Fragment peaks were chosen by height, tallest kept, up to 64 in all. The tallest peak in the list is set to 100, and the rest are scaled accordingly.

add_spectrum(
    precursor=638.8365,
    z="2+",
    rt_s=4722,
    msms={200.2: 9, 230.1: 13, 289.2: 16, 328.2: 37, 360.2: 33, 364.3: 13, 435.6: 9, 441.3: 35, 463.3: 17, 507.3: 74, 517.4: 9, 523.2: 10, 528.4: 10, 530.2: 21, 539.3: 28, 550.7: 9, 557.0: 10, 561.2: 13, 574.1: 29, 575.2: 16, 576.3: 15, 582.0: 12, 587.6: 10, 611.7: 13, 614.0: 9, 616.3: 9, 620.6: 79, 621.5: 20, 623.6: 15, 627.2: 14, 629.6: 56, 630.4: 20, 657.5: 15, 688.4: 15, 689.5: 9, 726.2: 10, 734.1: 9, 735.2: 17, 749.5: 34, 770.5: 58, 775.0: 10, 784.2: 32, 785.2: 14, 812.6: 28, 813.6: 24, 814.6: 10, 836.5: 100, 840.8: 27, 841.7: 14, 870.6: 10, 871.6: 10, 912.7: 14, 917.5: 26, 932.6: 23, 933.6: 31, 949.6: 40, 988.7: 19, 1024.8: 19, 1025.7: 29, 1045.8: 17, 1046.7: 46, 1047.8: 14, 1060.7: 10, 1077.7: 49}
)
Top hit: [Carbamidomethyl]-AAQLSEIFANR (probable)
Modified residues: carbamidomethylation on the N-terminus
Chemical formula: C55H89N17O18
Theoretical neutral mass: 1275.6571 Da
Mass error: +1.0 ppm
Intensity explained: 44%
Bond coverage: 8 of 10
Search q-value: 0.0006
Taxon: Staphylococcus aureus
Precursor neutral mass: 1275.658 Da
Order not shown by the fragments: A1-A2, N10-R11
Peak labels: y2 +NR = 289.2, y3 +A = 360.2, y4 +F = 507.3, y6 +EI = 749.5, y7 +S = 836.5, y8 +L = 949.6, y9 +Q = 1077.7, y9²⁺ = 539.3, b2 +[Carbamidomethyl]-AA = 200.2, b3 +Q = 328.2, b4 +L = 441.3, b5 +S = 528.4, b6 +E = 657.5, b7 +I = 770.5, b8 +F = 917.5, b9 +A = 988.7, parent-H2O²⁺ = 629.6

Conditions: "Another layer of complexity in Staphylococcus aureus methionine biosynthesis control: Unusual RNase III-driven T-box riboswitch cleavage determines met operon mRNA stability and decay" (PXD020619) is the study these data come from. The sample comes from Staphylococcus aureus subsp. aureus str. Newman. Sample conditions: strain: Newman; material: cells; medium: chemically defined medium without methionine; treatment: methionine addition after methionine deprivation; dose: 10 mM methionine; time: 240 min after methionine addition; method: Orbitrap Elite, label-free. The digesting enzyme was trypsin. Method used for fragmentation: CID. The fragment scans are low resolution (about ±0.5 m/z).